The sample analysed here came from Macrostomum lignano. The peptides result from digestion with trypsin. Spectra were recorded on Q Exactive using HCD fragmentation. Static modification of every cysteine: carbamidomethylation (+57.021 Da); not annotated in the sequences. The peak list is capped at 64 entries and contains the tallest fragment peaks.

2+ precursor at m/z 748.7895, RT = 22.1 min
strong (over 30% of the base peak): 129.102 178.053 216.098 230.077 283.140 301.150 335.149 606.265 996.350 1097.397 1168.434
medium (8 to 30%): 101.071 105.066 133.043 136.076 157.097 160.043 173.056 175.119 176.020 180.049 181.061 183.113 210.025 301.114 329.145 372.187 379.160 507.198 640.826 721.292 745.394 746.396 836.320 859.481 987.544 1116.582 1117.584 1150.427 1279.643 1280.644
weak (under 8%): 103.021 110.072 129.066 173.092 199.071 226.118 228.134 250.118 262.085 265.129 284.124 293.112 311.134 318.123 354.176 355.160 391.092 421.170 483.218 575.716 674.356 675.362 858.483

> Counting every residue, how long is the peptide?
It contains 14 residues.

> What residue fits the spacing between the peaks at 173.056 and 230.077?
The gap comes to 57.021. The residue that fits is glycine (G), residue mass 57.021.

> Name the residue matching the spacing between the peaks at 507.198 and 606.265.
Spacing 99.067 -> valine (V), residue mass 99.068.

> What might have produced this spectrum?
GDGVATCDDVGDCR
Certainty: confident, 99%

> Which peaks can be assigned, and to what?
[(129.10, "GV-CO internal"), (133.04, "imm C(cam)"), (157.10, "GV internal"), (173.06, "b2"), (173.09, "AT internal"), (175.12, "y1"), (228.13, "GVA internal"), (230.08, "b3"), (262.09, "TC internal"), (301.15, "a4"), (311.13, "b4-H2O"), (318.12, "y2-NH3"), (329.15, "b4"), (335.15, "y2"), (391.09, "CDD internal"), (483.22, "b6-H2O"), (507.20, "y4"), (575.72, "y10-H2O++"), (606.27, "y5"), (721.29, "y6"), (836.32, "y7"), (996.35, "y8"), (1097.40, "y9"), (1150.43, "y10-H2O"), (1168.43, "y10")]
Apparently also in the isolation window: SQYEQLAEQNRK (2+, m/z 747.37): b2 216.10, b3 379.16, y5 674.36, y6 745.39, y7 858.48